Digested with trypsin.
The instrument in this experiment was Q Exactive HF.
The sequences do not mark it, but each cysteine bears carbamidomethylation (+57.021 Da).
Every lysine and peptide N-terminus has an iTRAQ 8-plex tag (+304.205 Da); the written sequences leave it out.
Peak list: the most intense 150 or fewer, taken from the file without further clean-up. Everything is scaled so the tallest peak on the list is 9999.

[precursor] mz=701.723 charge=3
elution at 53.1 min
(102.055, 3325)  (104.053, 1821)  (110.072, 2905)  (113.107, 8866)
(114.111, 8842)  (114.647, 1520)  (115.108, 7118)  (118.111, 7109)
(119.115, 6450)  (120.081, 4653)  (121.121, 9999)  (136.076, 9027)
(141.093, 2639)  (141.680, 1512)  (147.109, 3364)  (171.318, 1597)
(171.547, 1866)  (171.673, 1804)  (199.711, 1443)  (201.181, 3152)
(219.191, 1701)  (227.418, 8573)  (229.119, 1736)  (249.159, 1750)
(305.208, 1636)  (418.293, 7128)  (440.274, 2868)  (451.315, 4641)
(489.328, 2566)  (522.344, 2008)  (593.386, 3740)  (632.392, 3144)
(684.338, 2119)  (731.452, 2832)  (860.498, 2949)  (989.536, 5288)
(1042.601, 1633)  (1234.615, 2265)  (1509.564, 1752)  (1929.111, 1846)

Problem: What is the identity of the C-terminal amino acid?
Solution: That is lysine (K).

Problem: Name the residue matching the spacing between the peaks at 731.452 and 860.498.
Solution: The step is 129.046; glutamate (E) has residue mass 129.043 and matches it.

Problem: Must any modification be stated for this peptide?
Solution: Modifications to report: none.

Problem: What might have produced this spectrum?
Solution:
1) LVDVEEMNYLAAK	confident

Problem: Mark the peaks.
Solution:
- y1, 451.315
- y2, 522.344
- y3, 593.386
- b1, 418.293
- b3, 632.392
- b4, 731.452
- b5, 860.498
- b6, 989.536
- b8, 1234.615
- imm. E, 102.055
- imm. M, 104.053
- imm. Y, 136.076
- cleaved tag, 305.208
- tag reporter, 113.107
- tag reporter, 114.111
- tag reporter, 115.108
- tag reporter, 118.111
- tag reporter, 119.115
- tag reporter, 121.121

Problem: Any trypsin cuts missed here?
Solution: Missed sites: 0.

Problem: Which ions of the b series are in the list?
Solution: b1, b3, b4, b5, b6 and b8.

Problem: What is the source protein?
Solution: Long-chain-fatty-acid--CoA ligase (A0A8C2PH07), residues 576 to 588; the same sequence is also encoded elsewhere (other genes: 10).